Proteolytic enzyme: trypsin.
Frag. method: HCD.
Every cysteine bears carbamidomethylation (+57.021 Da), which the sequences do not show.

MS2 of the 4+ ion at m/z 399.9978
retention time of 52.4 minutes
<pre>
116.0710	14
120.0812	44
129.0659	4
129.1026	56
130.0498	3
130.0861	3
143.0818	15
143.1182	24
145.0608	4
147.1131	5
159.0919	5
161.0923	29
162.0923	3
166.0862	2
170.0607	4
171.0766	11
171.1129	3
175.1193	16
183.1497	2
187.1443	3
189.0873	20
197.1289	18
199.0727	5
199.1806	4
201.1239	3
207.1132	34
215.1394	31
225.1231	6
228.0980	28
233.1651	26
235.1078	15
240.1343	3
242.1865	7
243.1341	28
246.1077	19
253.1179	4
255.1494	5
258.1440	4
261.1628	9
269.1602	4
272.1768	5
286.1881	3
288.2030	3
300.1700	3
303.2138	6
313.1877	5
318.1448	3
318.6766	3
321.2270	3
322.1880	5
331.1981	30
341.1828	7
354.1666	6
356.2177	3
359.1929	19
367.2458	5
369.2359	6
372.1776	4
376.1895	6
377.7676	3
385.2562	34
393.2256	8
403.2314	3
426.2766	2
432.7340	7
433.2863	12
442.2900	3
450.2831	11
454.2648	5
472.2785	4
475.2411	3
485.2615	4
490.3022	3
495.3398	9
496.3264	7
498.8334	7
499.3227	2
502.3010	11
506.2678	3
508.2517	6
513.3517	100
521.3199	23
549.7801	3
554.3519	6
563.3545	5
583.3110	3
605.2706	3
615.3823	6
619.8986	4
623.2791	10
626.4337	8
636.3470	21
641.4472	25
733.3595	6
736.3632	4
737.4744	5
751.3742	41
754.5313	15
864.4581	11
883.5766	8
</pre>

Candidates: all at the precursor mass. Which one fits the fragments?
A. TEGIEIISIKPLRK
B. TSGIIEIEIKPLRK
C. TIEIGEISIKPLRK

TSGIIEIEIKPLRK, listed as B. A count of matched b and y ions gives 7 for A, 16 for B and 8 for C.

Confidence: 0.99
Peak annotations:
129.10	y1-H2O
130.09	y1-NH3
147.11	y1
161.09	a2
171.08	b2-H2O
189.09	b2
228.10	b3-H2O
240.13	int SGI-H2O
246.11	b3
258.14	int SGI
286.19	y2-NH3
303.21	y2
321.23	y5²⁺
331.20	a4
341.18	b4-H2O
354.17	int EIE-H2O
356.22	int IIE
359.19	b4
367.25	int PLR
372.18	int EIE
377.77	y6²⁺
433.29	y7-H2O²⁺
442.29	y7²⁺
454.26	b5-H2O
472.28	b5
485.26	int IEIE
495.34	y4-H2O
496.33	y4-NH3
498.83	y8²⁺
513.35	y4
554.35	y9-H2O²⁺
563.35	y9²⁺
583.31	b6-H2O
619.90	y10²⁺
641.45	y5
754.53	y6
883.58	y7